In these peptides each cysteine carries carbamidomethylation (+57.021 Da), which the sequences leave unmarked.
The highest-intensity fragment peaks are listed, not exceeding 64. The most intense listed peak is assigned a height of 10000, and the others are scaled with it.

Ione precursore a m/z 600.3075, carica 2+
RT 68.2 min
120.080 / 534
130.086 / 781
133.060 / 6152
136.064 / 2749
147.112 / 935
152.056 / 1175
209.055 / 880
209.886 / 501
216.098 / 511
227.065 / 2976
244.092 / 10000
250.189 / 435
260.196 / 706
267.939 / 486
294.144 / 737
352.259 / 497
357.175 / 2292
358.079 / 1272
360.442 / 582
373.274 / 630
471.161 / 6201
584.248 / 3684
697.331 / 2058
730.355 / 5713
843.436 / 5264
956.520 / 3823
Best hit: DQLIY(+79.97)NLLK
Confidence: 0.99
PTMs: phosphorylation on Y5; Monoisotopic mass: 1198.5999 Da; Precursor mass error: +0.5 ppm; Share of listed intensity explained: 72%; Protein: L-lactate dehydrogenase A chain (LDHA, P00338); Protein positions: 6-14; Neutral mass: 1198.600 Da
Ion assignments:
* 147.112 = y1
* 260.196 = y2
* 730.355 = y5
* 843.436 = y6
* 956.520 = y7
* 244.092 = b2
* 357.175 = b3
* 130.086 = y1-17
* 227.065 = b2-17
* 216.098 = a2
* 358.079 = Y(+79.97)N internal
* 471.161 = IY(+79.97)N internal
* 584.248 = LIY(+79.97)N internal

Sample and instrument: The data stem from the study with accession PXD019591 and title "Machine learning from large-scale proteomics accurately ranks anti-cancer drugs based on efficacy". Derived from Homo sapiens. Recorded for this sample: material: cancer cell line. Digestion: trypsin. The data come from Q Exactive Plus.